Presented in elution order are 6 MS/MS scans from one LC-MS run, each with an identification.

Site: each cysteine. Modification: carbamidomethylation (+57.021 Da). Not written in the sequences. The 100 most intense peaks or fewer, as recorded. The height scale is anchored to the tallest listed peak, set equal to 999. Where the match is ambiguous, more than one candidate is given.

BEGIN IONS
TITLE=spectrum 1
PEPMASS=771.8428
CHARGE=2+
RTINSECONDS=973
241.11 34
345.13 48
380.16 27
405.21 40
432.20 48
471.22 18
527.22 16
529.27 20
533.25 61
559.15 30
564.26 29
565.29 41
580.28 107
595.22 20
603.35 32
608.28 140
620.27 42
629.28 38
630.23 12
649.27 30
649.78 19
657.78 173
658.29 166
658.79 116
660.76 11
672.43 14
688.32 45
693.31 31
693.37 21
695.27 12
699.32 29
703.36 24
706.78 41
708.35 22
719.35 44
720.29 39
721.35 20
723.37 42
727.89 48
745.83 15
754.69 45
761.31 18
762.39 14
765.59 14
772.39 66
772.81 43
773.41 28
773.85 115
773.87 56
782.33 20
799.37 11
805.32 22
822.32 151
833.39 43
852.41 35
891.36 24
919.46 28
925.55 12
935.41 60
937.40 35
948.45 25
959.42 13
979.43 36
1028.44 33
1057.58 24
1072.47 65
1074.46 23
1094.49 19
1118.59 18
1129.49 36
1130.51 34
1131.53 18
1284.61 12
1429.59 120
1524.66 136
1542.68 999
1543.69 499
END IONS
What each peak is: 432.20 y3 +CPR, 533.25 y4 +T, 822.32 y6 +EC, 935.41 y7 +L, 1072.47 y8 +H, 1129.49 y9 +G, 629.28 y10^2+ +Q, 657.78 y11^2+ +G, 1429.59 y12 +D, 471.22 b5, 608.28 b6 +H, 721.35 b7 +L, 620.27 y10-H2O^2+, 649.27 y11-NH3^2+, 706.78 y12-NH3^2+, 703.36 b7-H2O, 833.39 b8-NH3, 580.28 a6, 693.37 a7, 1542.68 p, 1543.69 p 13C
Shortlist: {"LDGQGHLECTCPR": 0.99}
Calculated monoisotopic mass: 1541.6715 Da; Bonds covered: 9 of 12; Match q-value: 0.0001

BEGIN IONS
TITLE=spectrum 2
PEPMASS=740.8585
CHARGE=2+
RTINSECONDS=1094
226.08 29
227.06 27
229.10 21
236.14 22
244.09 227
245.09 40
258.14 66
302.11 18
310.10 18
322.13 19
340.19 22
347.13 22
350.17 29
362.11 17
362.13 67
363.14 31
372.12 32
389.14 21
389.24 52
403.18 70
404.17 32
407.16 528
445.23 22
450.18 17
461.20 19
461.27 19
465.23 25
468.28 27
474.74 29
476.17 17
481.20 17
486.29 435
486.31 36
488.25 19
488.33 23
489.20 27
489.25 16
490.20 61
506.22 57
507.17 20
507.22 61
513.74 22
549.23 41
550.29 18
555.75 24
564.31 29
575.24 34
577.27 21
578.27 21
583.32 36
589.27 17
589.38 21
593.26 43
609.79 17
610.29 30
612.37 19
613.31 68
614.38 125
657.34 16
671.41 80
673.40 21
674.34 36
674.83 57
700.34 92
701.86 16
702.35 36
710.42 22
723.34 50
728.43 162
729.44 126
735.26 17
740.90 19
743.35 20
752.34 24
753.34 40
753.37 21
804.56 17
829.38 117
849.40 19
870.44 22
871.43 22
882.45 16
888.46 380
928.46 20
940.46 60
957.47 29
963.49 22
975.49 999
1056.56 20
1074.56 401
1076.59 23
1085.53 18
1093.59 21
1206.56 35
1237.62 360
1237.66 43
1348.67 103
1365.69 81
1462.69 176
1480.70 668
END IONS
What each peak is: 389.24 y3 +LEK, 486.29 y4 +P, 614.38 y5 +K, 671.41 y6 +G, 728.43 y7 +G, 888.46 y8 +C, 975.49 y9 +S, 488.25 y9^2+, 1074.56 y10 +V, 1237.62 y11 +Y, 1365.69 y12 +Q, 244.09 b2 +DQ, 407.16 b3 +Y, 506.22 b4 +V, 593.26 b5 +S, 258.14 y2-H2O, 468.28 y4-H2O, 710.42 y7-H2O, 870.44 y8-H2O, 871.43 y8-NH3, 957.47 y9-H2O, 1056.56 y10-H2O, 1348.67 y12-NH3, 674.34 y12-H2O^2+, 674.83 y12-NH3^2+, 226.08 b2-H2O, 227.06 b2-NH3, 389.14 b3-H2O, 489.20 b4-NH3, 575.24 b5-H2O, 735.26 b6-H2O, 1480.70 p, 340.19 internal-PLE, 350.17 internal-YVS, 362.11 internal-SCGG, 403.18 internal-CGGK
Shortlist: {"DQYVSCGGKPLEK": 0.99}
Calculated monoisotopic mass: 1479.7028 Da; Bonds covered: 10 of 12; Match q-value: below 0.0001

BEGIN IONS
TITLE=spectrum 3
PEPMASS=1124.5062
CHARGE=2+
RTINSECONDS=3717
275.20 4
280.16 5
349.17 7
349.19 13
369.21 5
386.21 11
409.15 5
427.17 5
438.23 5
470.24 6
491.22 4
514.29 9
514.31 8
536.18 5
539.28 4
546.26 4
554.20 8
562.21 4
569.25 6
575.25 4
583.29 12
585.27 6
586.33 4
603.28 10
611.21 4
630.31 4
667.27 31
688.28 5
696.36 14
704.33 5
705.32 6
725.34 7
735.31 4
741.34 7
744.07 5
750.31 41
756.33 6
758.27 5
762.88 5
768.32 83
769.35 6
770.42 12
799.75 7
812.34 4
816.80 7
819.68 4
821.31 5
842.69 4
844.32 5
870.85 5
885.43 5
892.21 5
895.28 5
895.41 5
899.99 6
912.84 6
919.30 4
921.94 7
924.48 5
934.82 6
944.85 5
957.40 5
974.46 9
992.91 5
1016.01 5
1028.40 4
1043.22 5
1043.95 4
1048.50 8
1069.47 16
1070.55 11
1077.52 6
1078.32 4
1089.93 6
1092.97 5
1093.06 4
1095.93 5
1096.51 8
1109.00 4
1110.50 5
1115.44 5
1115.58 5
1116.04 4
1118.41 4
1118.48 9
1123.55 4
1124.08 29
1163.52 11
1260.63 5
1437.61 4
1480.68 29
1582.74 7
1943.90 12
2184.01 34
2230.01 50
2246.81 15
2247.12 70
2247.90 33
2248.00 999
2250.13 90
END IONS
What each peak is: 349.19 y3 +SSR, 583.29 y5 +AY, 696.36 y6 +I, 924.48 y8 +LD, 1096.51 y10 +GD, 1480.68 y14, 554.20 b5, 667.27 b6 +L, 768.32 b7 +T, 1437.61 b14, 536.18 b5-H2O, 603.28 b6-CH4SO, 704.33 b7-CH4SO, 750.31 b7-H2O, 2248.00 p
Shortlist: {"M(ox)GTTM(ox)LTPTADGDLDIAYSSR": 0.90}
Calculated monoisotopic mass: 2247.0035 Da; Bonds covered: 9 of 20; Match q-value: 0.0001

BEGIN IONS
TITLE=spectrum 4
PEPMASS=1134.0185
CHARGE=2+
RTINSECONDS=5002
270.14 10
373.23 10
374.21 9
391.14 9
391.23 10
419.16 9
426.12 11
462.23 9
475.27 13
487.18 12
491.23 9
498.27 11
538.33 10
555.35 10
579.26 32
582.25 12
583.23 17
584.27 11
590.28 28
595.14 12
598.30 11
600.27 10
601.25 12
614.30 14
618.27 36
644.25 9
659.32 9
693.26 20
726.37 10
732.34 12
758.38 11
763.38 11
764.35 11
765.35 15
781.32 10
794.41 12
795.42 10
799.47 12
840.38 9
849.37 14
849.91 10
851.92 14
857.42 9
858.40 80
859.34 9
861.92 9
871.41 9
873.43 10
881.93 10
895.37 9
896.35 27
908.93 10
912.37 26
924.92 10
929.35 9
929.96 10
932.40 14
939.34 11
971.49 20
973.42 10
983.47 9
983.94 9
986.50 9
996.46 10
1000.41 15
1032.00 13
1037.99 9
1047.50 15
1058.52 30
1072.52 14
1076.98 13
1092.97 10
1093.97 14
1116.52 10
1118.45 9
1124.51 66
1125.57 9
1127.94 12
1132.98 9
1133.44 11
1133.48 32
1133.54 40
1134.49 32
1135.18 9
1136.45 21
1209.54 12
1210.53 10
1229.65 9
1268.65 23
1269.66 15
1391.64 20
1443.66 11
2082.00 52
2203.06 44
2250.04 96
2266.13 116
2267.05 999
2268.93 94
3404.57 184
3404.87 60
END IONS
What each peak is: 858.40 y8, 971.49 y9 +I, 1058.52 y10 +S, 1268.65 y12 +PI, 881.93 y16^2+, 391.14 b4, 618.27 b6 +NI, 765.35 b7 +F, 912.37 b8 +M(ox), 1209.54 b11 +SPI, 794.41 y8-CH4SO, 873.43 y16-NH3^2+, 929.96 y17-H2O^2+, 1037.99 y19-H2O^2+, 487.18 b5-H2O, 600.27 b6-H2O, 601.25 b6-NH3, 1391.64 b13-H2O, 590.28 a6, 2267.05 p, 1269.66 y12 13C
Shortlist: {"SSESNIFM(ox)SPISISSAFAM(ox)TK": 0.90}
Calculated monoisotopic mass: 2266.0497 Da; Bonds covered: 9 of 20; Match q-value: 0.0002

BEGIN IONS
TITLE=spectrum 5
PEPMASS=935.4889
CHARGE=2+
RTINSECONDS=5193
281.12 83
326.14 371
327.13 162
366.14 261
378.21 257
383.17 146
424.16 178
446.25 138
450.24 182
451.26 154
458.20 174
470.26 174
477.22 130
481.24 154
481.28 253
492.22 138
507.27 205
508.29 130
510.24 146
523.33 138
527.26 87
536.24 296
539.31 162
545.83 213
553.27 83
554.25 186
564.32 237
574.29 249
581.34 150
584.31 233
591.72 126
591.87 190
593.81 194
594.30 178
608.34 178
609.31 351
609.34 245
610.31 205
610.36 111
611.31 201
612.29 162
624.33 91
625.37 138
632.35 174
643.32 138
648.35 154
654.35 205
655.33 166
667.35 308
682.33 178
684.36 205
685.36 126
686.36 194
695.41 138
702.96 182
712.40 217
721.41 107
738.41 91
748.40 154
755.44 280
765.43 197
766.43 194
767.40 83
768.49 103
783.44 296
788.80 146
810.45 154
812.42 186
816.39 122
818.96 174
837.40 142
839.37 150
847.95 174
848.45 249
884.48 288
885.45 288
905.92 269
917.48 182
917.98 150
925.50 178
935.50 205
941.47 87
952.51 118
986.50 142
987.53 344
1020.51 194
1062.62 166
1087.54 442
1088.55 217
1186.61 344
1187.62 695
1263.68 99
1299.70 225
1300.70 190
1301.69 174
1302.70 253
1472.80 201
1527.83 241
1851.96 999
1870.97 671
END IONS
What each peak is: 446.25 y4, 609.31 y5 +Y, 885.45 y7 +LY, 986.50 y8 +T, 1087.54 y9 +T, 1186.61 y10 +V, 593.81 y10^2+, 1299.70 y11 +L, 458.20 b6, 684.36 b8 +LL, 783.44 b9 +V, 884.48 b10 +T, 847.95 y16-NH3^2+, 326.14 b4-H2O, 327.13 b4-NH3, 383.17 b5-H2O, 553.27 b7-H2O, 554.25 b7-NH3, 667.35 b8-NH3, 765.43 b9-H2O, 755.44 a9, 610.31 y5 13C, 685.36 b8 13C, 766.43 b9-H2O 13C, 848.45 y16-NH3^2+ 13C, 1088.55 y9 13C, 1300.70 y11 13C
Shortlist: {"GTGQGGLLVTTLYYAMPK": 0.90}
Calculated monoisotopic mass: 1868.9706 Da; Bonds covered: 8 of 17; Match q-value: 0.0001

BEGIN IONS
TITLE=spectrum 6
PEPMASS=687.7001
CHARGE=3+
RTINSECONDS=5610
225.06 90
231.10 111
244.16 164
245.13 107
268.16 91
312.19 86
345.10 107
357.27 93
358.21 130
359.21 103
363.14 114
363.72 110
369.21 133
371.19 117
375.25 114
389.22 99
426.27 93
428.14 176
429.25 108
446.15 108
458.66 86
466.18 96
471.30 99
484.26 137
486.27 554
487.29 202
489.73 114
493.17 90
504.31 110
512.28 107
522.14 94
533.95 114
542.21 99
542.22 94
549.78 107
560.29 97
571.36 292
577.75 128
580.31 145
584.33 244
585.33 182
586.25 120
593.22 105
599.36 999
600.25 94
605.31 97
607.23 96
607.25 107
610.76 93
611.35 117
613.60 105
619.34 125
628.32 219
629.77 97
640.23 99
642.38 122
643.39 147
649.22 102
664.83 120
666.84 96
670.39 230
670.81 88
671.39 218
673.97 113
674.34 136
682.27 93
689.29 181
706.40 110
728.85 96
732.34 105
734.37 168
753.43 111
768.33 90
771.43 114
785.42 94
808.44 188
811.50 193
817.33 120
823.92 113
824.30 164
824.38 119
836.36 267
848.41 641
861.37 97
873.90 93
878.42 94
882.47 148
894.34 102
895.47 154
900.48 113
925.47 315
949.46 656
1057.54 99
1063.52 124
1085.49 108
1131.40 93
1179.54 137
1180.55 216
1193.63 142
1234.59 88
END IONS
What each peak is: 504.31 y4, 619.34 y5 +D, 734.37 y6 +D, 848.41 y7 +N, 949.46 y8 +T, 1179.54 y10 +TE, 811.50 b7, 487.29 y4-NH3
Shortlist: {"IVPFIQLATETNDDFLPK": 0.90}
Calculated monoisotopic mass: 2060.0830 Da; Bonds covered: 7 of 17; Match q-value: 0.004

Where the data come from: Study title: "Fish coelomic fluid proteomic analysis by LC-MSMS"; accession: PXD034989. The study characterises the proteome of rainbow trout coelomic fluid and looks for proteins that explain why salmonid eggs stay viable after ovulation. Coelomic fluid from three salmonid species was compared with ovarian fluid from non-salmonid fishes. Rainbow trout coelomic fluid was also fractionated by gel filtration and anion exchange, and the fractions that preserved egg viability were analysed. Proteolytic enzyme: trypsin. Data were collected on timsTOF Pro.